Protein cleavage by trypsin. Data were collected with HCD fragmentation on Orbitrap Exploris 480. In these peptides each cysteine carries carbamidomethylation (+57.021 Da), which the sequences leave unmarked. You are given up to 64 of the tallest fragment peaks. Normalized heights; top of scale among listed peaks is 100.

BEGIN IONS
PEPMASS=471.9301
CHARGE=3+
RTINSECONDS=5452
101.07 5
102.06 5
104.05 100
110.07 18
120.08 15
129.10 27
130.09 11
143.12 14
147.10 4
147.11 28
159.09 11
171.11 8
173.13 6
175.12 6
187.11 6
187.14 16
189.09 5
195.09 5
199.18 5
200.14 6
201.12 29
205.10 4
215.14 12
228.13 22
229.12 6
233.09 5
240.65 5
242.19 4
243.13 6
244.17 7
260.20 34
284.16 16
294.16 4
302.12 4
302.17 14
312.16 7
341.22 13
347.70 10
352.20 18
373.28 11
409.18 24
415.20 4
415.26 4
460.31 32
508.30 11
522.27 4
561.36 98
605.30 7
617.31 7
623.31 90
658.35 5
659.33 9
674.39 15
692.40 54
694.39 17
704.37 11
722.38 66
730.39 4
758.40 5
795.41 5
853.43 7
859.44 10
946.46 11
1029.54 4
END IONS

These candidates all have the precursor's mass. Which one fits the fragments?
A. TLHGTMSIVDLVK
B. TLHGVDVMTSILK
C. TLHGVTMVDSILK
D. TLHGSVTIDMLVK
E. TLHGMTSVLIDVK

The answer is B.

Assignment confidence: 0.99
Peak labels:
mz,ion
104.05,immonium M
561.36,y5
623.31,b6
722.38,b7
692.40,y6
260.20,y2
460.31,y4
201.12,internal SI
147.11,y1
129.10,y1-H2O
352.20,b3
110.07,immonium H
694.39,a7
284.16,internal TSI-H2O
187.14,y3^2
674.39,y6-H2O
302.17,internal TSI
215.14,b2
130.09,y1-NH3
373.28,y3
704.37,b7-H2O
853.43,b8
605.30,b6-H2O
312.16,b6^2
173.13,internal SI-CO
189.09,internal TS
195.09,internal HG
233.09,internal MT
242.19,y2-H2O
415.26,internal TSIL
205.10,internal MT-CO
294.16,internal HGV